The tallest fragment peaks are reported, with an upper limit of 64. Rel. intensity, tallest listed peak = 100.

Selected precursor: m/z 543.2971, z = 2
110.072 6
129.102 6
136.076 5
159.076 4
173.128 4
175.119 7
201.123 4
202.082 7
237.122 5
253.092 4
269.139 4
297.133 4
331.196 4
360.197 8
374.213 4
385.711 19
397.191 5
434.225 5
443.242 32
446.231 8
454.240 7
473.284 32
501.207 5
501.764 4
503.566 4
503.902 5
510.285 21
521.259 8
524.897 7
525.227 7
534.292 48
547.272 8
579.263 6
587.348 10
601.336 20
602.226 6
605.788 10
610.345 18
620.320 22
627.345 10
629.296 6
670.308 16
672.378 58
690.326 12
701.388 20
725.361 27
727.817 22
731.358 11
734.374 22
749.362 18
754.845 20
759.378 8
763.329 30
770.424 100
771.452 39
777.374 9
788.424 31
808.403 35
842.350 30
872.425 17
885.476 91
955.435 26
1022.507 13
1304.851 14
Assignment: QWVAQVAQR, probability 99%
Theoretical neutral mass: 1084.5778 Da
Explained intensity: 20%
Cleavages seen: 6 of 8
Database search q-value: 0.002
Stretches of unproven order: Q1-W2, A7-Q8
Identified fragments:
| m/z | ion |
|---|---|
| 175.119 | y1 |
| 374.213 | y3 |
| 473.284 | y4 |
| 601.336 | y5 |
| 672.378 | y6 |
| 771.452 | y7 |
| 297.133 | b2-H2O |
| 397.191 | b3-NH3 |
| 534.292 | p-H2O^2 |

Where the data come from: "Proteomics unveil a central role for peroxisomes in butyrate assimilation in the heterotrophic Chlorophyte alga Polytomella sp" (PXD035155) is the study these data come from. The sample was prepared from Polytomella sp. SAG 198.80. Sample details: strain: SAG 198.80; material: cells; medium: HBP medium with butyrate (1 gC/L); time: exponential growth phase. Proteolysis was carried out with trypsin. The mass spectrometer was Q Exactive HF.